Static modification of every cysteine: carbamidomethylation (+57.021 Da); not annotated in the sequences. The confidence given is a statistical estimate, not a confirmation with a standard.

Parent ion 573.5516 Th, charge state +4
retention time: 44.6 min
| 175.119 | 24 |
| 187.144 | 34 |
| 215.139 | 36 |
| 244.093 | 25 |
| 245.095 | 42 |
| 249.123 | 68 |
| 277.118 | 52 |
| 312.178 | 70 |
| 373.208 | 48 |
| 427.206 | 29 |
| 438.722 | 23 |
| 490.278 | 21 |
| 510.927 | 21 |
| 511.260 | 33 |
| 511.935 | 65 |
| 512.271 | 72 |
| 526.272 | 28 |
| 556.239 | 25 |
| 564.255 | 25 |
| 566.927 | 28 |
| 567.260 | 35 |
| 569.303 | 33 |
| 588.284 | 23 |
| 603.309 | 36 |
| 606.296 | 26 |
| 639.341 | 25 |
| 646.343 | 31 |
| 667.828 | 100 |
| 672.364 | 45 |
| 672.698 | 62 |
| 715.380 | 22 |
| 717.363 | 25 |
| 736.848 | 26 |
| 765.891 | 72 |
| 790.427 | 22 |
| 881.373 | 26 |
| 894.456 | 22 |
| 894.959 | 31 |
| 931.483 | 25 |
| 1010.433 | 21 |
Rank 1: FEVKKEPVETDRIISQCGR
Estimated confidence: near certain
Modified residues: only the fixed ones
Precursor mass error: +1.5 ppm
Backbone bonds with an ion: 9 of 18
Source protein: Transcription factor Maf (MAF, O75444)
Location: 30-48
Observed mass: 2290.177 Da
Fragment assignments: 175.12 is y1, 603.31 is y10(2+), 667.83 is y11(2+), 717.36 is y12(2+), 765.89 is y13(2+), 510.93 is y13(3+), 894.46 is y15(2+), 639.34 is y16(3+), 672.36 is y17(3+), 715.38 is y18(3+), 277.12 is b2, 249.12 is a2, 511.26 is y13(3+) 13C, 672.70 is y17(3+) 13C, 894.96 is y15(2+) 13C

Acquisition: Sample from Homo sapiens. Sample details: strain: U2OS; treatment: hydroxyurea; time: 24 h; extract: His10-SUMO-2 conjugate purification (denaturing). The enzyme used for digestion was trypsin. Precursor fragmentation: HCD.